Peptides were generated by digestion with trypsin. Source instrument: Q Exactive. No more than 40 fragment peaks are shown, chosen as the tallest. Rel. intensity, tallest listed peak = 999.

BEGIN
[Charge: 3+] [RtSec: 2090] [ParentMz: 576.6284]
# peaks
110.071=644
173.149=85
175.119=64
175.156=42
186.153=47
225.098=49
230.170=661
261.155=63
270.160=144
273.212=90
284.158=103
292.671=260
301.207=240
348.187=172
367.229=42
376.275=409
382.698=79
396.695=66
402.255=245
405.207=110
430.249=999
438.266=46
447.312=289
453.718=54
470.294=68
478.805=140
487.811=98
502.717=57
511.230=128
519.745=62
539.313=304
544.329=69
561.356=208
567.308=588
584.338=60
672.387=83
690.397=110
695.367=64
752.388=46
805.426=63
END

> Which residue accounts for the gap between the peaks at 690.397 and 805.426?
Gap of 115.029 observed, consistent with residue mass 115.027 for aspartate (D).

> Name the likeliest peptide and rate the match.
[TMT6plex]-AEHQNNDENAK[TMT6plex], probability 0.99

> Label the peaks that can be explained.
[(376.28, "y1"), (447.31, "y2"), (561.36, "y3"), (690.40, "y4"), (805.43, "y5"), (301.21, "b1"), (430.25, "b2"), (567.31, "b3"), (284.16, "b3++"), (695.37, "b4"), (348.19, "b4++"), (405.21, "b5++"), (519.75, "b7++"), (544.33, "y3-NH3"), (672.39, "y4-H2O"), (396.70, "b5-NH3++"), (453.72, "b6-NH3++"), (511.23, "b7-NH3++"), (273.21, "a1"), (402.26, "a2"), (539.31, "a3"), (110.07, "imm. H"), (230.17, "whole tag")]

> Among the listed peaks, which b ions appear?
b1, b2, b3, b4, b5 and b7.

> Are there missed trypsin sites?
No site was missed.

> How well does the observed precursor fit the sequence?
The error is -0.4 ppm relative to the theoretical m/z of 576.6286.